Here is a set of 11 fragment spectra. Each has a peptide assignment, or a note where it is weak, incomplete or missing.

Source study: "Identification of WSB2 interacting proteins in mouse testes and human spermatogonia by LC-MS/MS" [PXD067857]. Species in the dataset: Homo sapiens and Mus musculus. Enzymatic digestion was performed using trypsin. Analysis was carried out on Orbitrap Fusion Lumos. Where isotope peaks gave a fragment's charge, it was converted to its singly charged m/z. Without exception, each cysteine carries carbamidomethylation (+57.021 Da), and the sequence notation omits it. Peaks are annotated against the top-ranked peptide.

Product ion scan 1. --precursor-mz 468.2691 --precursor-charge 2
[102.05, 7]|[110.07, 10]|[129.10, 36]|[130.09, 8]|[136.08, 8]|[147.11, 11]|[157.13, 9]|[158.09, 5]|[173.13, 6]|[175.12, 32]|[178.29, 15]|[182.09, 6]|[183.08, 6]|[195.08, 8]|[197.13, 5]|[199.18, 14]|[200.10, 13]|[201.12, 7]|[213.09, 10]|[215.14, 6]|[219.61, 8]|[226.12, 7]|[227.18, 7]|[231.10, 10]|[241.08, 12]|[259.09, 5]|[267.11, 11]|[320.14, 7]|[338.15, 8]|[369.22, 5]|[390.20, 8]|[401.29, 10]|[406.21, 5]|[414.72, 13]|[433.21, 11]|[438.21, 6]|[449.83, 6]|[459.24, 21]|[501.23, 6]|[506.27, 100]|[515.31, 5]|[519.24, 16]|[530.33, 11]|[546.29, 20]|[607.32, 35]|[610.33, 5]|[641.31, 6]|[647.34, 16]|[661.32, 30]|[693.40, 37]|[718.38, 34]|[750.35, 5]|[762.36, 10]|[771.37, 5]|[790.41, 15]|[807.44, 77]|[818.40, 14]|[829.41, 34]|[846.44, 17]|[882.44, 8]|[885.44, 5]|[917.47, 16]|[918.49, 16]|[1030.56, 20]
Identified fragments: 175.12 [y1], 401.29 [y3], 530.33 [y4], 693.40 [y5], 807.44 [y6], 406.21 [b3], 158.09 [y1-NH3], 790.41 [y6-NH3], 226.12 [b2-NH3], 102.05 [Imm-E], 136.08 [Imm-Y]
Shortlist:
1. KNYELIR (0.99)
Monoisotopic mass: 934.5236 Da
Neutral mass: 934.524 Da

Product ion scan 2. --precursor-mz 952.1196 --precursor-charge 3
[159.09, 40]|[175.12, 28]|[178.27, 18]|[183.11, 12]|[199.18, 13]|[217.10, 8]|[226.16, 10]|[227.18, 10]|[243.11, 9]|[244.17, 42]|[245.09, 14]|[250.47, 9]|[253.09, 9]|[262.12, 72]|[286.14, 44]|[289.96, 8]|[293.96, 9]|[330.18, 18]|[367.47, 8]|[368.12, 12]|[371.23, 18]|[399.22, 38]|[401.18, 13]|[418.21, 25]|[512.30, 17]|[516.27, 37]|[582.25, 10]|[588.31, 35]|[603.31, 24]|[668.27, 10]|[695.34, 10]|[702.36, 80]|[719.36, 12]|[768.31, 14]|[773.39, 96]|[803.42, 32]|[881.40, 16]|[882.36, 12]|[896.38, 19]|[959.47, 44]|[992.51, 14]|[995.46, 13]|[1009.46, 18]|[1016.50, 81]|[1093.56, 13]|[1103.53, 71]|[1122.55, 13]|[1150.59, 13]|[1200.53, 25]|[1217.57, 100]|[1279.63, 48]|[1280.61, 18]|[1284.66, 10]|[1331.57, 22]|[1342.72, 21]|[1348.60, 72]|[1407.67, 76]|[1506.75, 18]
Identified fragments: 175.12 [y1], 418.21 [y3], 588.31 [y5], 702.36 [y6], 773.39 [y7], 959.47 [y8], 1016.50 [y9], 1103.53 [y10], 1217.57 [y11], 1348.60 [y12], 881.40 [y16++], 286.14 [b3], 399.22 [b4], 512.30 [b5], 992.51 [b9], 1093.56 [b10], 1150.59 [b11], 1279.63 [b12], 1407.67 [b13], 1506.75 [b14], 401.18 [y3-NH3], 1200.53 [y11-NH3], 1331.57 [y12-NH3], 695.34 [b13-H2O++], 371.23 [a4], 199.18 [int LI-CO], 227.18 [int LI], 243.11 [int ANG], 253.09 [int DH], 159.09 [Imm-W]
Shortlist:
1. GDLIILDHDTGEQVMNSGWANGINER (0.99)
Monoisotopic mass: 2853.3352 Da
Neutral mass: 2853.337 Da

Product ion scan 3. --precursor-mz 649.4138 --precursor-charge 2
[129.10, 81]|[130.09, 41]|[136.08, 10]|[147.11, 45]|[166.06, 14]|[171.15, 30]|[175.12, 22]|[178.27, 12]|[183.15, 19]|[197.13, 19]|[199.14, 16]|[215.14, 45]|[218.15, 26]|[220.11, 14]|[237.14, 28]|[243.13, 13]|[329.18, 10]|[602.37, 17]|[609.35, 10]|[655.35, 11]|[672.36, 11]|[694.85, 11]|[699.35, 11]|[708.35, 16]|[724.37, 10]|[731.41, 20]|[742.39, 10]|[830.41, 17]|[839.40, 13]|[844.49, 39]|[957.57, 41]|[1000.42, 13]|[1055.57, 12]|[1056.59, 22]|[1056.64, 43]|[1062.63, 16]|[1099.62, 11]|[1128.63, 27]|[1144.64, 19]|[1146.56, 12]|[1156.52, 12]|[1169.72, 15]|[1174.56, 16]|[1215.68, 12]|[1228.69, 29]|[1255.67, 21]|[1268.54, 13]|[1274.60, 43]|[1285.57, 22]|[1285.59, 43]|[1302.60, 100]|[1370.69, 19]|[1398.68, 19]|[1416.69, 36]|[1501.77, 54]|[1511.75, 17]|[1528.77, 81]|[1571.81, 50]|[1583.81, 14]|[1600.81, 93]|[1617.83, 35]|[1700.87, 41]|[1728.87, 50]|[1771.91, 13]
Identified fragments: 175.12 [y1], 602.37 [y5], 731.41 [y6], 844.49 [y7], 957.57 [y8], 1056.64 [y9], 1169.72 [y10]
Shortlist:
1. KLVILEGELKR (0.90)
Monoisotopic mass: 1296.8129 Da
Neutral mass: 1296.813 Da

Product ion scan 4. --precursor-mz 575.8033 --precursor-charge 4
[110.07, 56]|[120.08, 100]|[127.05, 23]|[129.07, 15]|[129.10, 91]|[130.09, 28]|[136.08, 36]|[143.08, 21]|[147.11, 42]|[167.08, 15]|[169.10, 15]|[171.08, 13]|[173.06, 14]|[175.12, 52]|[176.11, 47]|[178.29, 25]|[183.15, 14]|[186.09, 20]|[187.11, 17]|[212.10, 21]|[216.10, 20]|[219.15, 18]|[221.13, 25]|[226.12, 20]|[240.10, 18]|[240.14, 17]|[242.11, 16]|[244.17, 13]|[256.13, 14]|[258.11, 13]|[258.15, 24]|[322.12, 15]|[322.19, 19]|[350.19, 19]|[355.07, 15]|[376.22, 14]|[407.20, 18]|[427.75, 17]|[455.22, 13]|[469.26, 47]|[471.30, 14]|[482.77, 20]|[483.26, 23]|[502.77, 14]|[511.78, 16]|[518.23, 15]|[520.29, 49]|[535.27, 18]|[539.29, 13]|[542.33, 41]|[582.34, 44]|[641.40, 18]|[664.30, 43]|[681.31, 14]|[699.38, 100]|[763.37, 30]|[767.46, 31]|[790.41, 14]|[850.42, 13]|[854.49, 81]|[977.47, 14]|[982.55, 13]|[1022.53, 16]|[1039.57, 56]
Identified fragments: 147.11 [y1], 407.20 [y3], 535.27 [y4], 664.30 [y5], 763.37 [y6], 977.47 [y8], 471.30 [b4], 542.33 [b5], 641.40 [b6], 129.10 [y1-H2O], 130.09 [y1-NH3], 258.15 [y2-H2O], 518.23 [y4-NH3]
Shortlist:
1. KLQTAVSQQPNKDVVEQMEK (0.90)
Monoisotopic mass: 2299.1842 Da
Neutral mass: 2299.184 Da

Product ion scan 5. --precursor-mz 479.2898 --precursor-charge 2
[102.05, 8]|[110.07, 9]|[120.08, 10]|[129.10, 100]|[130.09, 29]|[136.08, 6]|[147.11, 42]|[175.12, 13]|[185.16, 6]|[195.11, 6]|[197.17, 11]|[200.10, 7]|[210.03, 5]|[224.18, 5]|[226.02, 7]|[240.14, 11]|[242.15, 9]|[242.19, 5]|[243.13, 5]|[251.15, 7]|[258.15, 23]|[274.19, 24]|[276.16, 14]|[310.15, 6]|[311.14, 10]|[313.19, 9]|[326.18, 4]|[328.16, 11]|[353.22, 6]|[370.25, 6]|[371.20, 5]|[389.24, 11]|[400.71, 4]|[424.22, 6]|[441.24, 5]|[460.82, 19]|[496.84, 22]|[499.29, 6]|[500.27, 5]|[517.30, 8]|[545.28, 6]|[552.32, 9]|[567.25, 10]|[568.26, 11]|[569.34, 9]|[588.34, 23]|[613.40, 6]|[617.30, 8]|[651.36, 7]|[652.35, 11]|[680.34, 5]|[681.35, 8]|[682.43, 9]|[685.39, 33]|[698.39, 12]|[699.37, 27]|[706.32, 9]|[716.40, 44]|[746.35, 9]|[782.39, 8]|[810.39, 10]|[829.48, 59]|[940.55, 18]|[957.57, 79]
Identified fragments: 147.11 [y1], 276.16 [y2], 389.24 [y3], 517.30 [y4], 588.34 [y5], 716.40 [y6], 829.48 [y7], 242.19 [b2], 370.25 [b3], 569.34 [b5], 682.43 [b6], 129.10 [y1-H2O], 130.09 [y1-NH3], 258.15 [y2-H2O], 499.29 [y4-H2O], 500.27 [y4-NH3], 698.39 [y6-H2O], 699.37 [y6-NH3], 224.18 [b2-H2O], 353.22 [b3-NH3], 552.32 [b5-NH3], 957.57 [precursor], 313.19 [int LQA], 328.16 [int QAQ], 371.20 [int QLE], 102.05 [Imm-E]
Shortlist:
1. KLQAQLEK (0.99)
Monoisotopic mass: 956.5655 Da
Neutral mass: 956.565 Da

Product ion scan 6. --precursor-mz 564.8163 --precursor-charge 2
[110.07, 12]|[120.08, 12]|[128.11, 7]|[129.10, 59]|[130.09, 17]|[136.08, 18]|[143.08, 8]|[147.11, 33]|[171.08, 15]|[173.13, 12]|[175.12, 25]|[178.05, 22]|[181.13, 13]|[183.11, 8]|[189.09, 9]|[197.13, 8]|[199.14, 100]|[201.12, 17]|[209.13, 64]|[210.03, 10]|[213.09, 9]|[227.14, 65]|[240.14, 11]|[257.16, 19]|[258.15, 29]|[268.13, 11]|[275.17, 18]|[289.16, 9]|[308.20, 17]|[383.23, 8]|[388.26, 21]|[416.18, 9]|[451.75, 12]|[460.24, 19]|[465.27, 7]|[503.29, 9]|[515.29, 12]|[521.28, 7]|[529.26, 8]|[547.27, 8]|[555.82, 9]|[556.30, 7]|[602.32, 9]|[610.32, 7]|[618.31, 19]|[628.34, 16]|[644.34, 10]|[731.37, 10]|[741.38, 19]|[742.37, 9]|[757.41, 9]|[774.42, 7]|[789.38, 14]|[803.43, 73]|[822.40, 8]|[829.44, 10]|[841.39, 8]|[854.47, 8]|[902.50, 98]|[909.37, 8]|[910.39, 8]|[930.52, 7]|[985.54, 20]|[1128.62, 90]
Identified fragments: 147.11 [y1], 275.17 [y2], 388.26 [y3], 258.15 [b2], 741.38 [b6], 854.47 [b7], 129.10 [y1-H2O], 130.09 [y1-NH3], 257.16 [y2-H2O], 240.14 [b2-H2O], 555.82 [precursor-H2O++], 556.30 [precursor-NH3++]
Shortlist:
1. KEEEKPLQK (0.90)
Monoisotopic mass: 1127.6186 Da
Neutral mass: 1127.618 Da

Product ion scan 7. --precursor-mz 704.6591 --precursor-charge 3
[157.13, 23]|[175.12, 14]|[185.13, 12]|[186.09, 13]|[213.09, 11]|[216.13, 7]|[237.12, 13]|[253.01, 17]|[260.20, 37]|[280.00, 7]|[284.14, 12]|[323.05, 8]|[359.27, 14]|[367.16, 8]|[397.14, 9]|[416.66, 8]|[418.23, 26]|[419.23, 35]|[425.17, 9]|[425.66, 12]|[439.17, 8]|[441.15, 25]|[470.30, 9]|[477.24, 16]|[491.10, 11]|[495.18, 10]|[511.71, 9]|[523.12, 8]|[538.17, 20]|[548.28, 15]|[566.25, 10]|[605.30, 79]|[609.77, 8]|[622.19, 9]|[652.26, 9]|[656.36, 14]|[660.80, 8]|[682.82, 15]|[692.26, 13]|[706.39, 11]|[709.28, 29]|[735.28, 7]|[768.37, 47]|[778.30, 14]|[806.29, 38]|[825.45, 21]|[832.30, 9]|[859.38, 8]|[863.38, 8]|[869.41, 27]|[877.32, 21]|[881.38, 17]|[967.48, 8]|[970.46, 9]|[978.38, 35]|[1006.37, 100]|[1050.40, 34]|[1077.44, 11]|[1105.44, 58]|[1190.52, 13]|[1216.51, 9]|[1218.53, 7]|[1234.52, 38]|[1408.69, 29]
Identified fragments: 175.12 [y1], 477.24 [y5], 548.28 [y6], 605.30 [y7], 768.37 [y8], 869.41 [y9], 970.46 [y10], 881.38 [b18-H2O++]
Shortlist:
1. GSESSKPWPDATTYGAGSASR (0.90)
Monoisotopic mass: 2110.9556 Da
Neutral mass: 2110.955 Da

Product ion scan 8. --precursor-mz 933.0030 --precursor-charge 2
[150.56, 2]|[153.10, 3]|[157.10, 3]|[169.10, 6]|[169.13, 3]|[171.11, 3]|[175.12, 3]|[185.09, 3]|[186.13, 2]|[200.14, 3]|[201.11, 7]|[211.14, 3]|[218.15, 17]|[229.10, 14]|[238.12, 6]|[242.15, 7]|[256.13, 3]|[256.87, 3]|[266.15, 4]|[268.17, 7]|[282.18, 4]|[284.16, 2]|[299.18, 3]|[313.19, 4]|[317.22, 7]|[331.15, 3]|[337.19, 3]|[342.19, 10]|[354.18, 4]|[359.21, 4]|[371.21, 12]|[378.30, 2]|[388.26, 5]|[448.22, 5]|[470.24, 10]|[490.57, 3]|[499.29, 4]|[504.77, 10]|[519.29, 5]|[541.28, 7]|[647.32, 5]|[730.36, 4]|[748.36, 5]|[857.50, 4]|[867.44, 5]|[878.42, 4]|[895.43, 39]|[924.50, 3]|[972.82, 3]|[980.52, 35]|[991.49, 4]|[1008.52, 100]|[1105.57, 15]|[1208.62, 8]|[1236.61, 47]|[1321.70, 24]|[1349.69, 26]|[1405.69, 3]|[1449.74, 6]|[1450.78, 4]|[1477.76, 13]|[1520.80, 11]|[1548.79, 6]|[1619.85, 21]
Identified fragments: 218.15 [y2], 317.22 [y3], 388.26 [y4], 857.50 [y8], 371.21 [b3], 647.32 [b5], 748.36 [b6], 895.43 [b7], 1008.52 [b8], 504.77 [b8++], 1105.57 [b9], 1236.61 [b10], 1349.69 [b11], 1477.76 [b12], 1548.79 [b13], 200.14 [y2-H2O], 499.29 [y5-NH3], 354.18 [b3-NH3], 730.36 [b6-H2O], 991.49 [b8-NH3], 867.44 [a7], 980.52 [a8], 1208.62 [a10], 1321.70 [a11], 1520.80 [a13], 924.50 [precursor-NH3++], 171.11 [int AV], 201.11 [int PM-CO], 211.14 [int LP], 229.10 [int PM], 242.15 [int LQ], 313.19 [int LQA], 342.19 [int LPM], 470.24 [int PMLQ], 541.28 [int PMLQA]
Shortlist:
1. RVDFETFLPMLQAVAK (0.99)
Monoisotopic mass: 1863.9917 Da
Neutral mass: 1863.991 Da

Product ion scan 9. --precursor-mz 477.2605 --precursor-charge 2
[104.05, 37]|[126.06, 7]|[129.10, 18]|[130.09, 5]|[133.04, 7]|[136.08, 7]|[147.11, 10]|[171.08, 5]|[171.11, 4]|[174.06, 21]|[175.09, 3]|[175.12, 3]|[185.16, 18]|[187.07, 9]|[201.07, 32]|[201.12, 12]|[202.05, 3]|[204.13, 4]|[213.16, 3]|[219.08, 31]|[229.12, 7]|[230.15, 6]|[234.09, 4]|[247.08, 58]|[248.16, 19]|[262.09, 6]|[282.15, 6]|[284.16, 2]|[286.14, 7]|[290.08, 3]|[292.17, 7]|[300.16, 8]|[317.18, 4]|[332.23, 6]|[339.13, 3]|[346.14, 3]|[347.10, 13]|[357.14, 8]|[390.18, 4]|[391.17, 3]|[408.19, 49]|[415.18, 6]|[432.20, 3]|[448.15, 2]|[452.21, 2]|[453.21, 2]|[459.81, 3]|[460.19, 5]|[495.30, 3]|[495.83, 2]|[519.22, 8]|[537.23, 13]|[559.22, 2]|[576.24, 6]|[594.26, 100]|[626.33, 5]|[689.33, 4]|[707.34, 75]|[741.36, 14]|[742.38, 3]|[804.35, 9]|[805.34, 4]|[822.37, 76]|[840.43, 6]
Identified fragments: 147.11 [y1], 204.13 [y2], 332.23 [y3], 495.30 [y4], 626.33 [y5], 741.36 [y6], 840.43 [y7], 213.16 [b2], 129.10 [y1-H2O], 130.09 [y1-NH3], 185.16 [a2], 104.05 [Imm-M], 136.08 [Imm-Y]
Shortlist:
1. IVDMYKGK (0.90)
Monoisotopic mass: 952.5052 Da
Neutral mass: 952.506 Da

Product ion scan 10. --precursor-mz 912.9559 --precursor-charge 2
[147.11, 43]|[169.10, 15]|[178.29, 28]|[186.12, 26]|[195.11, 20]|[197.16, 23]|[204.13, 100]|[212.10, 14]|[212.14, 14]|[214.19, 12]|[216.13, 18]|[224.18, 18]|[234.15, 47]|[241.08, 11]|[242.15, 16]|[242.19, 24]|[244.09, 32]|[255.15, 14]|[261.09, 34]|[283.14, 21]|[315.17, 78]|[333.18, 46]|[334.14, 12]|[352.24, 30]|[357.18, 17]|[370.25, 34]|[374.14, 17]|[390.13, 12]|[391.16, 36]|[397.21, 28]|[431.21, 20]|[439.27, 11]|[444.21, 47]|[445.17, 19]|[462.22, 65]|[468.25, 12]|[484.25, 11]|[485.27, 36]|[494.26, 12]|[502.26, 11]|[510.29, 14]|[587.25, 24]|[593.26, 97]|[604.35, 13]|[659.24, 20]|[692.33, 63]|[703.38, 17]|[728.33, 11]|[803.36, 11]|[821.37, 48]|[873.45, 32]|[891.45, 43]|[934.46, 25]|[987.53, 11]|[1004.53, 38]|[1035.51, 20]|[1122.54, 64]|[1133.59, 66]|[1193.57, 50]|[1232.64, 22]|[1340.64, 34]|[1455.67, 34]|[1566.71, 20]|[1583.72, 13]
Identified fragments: 147.11 [y1], 204.13 [y2], 333.18 [y3], 462.22 [y4], 593.26 [y5], 692.33 [y6], 821.37 [y7], 934.46 [y8], 1035.51 [y9], 1122.54 [y10], 1193.57 [y11], 1340.64 [y12], 1455.67 [y13], 1583.72 [y14], 242.19 [b2], 370.25 [b3], 485.27 [b4], 703.38 [b6], 891.45 [b8], 1004.53 [b9], 1133.59 [b10], 1232.64 [b11], 186.12 [y2-H2O], 315.17 [y3-H2O], 444.21 [y4-H2O], 803.36 [y7-H2O], 1566.71 [y14-NH3], 224.18 [b2-H2O], 352.24 [b3-H2O], 468.25 [b4-NH3], 873.45 [b8-H2O], 494.26 [b9-NH3++], 214.19 [a2], 242.15 [int LQ], 244.09 [int QD], 261.09 [int ME], 334.14 [int DFA], 357.18 [int LQD], 390.13 [int MEE], 391.16 [int QDF], 431.21 [int STIE]
Shortlist:
1. KLQDFASTIEVMEEGK (0.99)
Monoisotopic mass: 1823.8975 Da
Neutral mass: 1823.897 Da

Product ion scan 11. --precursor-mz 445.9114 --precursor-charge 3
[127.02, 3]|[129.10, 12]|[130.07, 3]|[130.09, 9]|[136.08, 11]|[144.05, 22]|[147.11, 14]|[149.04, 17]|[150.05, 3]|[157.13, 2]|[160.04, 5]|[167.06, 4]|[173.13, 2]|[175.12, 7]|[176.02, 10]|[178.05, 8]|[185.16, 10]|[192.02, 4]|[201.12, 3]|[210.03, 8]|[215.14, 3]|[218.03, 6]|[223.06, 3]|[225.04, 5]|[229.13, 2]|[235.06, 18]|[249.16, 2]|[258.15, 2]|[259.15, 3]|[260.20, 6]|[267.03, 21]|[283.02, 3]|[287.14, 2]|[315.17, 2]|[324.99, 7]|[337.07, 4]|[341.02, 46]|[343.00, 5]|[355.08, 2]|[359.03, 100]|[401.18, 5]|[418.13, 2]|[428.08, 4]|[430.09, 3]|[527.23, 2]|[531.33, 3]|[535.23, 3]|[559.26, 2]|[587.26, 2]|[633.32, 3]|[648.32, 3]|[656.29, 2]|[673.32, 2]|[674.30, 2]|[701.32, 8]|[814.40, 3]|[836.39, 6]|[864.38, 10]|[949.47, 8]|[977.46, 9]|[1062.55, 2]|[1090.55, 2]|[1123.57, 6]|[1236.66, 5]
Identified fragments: 147.11 [y1], 260.20 [y2], 1123.57 [y9], 1236.66 [y10], 249.16 [b4++], 129.10 [y1-H2O], 130.09 [y1-NH3], 185.16 [a2], 136.08 [Imm-Y]
Shortlist:
1. VLQRNCAAYLK (0.45)
2. VIQRNCAAYLK (0.45)
The I/L forms fit the peaks equally well.
Neutral mass: 1334.712 Da